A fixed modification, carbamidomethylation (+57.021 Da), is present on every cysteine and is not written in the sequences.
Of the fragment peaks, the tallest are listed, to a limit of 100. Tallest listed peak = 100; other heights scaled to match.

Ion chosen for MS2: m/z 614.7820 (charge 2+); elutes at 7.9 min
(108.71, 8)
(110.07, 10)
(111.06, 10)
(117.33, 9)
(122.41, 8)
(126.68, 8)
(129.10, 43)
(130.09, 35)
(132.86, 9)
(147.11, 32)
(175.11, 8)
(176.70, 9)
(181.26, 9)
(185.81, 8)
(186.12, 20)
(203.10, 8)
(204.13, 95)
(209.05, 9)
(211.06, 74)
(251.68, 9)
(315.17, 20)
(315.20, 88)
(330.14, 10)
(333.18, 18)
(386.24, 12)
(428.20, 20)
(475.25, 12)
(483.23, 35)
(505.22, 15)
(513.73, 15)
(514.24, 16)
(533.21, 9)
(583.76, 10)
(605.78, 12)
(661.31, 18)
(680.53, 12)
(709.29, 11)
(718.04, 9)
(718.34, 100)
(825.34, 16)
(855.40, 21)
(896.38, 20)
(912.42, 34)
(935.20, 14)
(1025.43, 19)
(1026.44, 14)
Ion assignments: 147.11 -> y_1 | 204.13 -> y_2 | 333.18 -> y_3 | 475.25 -> y_5 | 661.31 -> y_7 | 718.34 -> y_8 | 855.40 -> y_9 | 428.20 -> y_9++ | 912.42 -> y_10 | 1026.44 -> y_11 | 513.73 -> y_11++ | 203.10 -> b_2 | 825.34 -> b_9 | 896.38 -> b_10 | 1025.43 -> b_11 | 129.10 -> y_1-H2O | 130.09 -> y_1-NH3 | 186.12 -> y_2-H2O | 315.17 -> y_3-H2O | 505.22 -> y_11-NH3++ | 533.21 -> b_12-NH3++ | 175.11 -> a_2 | 605.78 -> precursor-H2O++ | 110.07 -> H immonium | 514.24 -> y_11++ 13C
Proposed sequence: TTNGHGGEAAEGK [very high, 99%]
Formula: C48H77N17O21
Error: +1.2 ppm
Matched intensity: 63%
Protein's organism: Homo sapiens
Order not fixed by the main ion series: G7-E8

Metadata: This sample is of Homo sapiens origin. Protease: trypsin. Fragmentation = HCD.